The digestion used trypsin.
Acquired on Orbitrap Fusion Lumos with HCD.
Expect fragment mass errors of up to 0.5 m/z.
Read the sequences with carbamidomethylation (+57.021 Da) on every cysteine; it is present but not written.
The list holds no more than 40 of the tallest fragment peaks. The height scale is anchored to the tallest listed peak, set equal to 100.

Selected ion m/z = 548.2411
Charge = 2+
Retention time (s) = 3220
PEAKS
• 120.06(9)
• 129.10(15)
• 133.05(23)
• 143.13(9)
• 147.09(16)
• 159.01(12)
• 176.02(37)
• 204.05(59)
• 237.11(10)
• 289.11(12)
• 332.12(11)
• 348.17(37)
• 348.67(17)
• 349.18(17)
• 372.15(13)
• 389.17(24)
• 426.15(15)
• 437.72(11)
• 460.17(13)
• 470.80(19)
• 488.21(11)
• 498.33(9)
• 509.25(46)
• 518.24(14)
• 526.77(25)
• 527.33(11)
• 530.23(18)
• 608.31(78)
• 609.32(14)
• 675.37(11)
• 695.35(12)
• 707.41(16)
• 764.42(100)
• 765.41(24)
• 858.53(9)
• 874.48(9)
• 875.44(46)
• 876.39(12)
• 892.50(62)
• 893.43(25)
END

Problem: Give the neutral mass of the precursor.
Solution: Taking the proton mass 1.00728 off the m/z and then multiplying by 2 gives 1094.468 Da.

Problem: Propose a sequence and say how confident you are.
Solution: (+43.01)-CQGVVCAMK
Assignment confidence: 0.90

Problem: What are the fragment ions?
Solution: y1-H2O+ at 129.10, y1+ at 147.09, a1+ at 176.02, b1+ at 204.05, b2+ at 332.12, y3+ at 349.18, b3-NH3+ at 372.15, b3+ at 389.17, b4+ at 488.21, y4+ at 509.25, y5+ at 608.31, y5+ isotope at 609.32, y6+ at 707.41, y7+ at 764.42, y7+ isotope at 765.41, y8-H2O+ at 874.48, y8-NH3+ at 875.44, y8-NH3+ isotope at 876.39, y8+ at 892.50, y8+ isotope at 893.43

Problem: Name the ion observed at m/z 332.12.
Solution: The signal at m/z 332.12 is annotated b2+: the first 2 residues (CQ), charge 1+.

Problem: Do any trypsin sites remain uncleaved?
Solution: None present.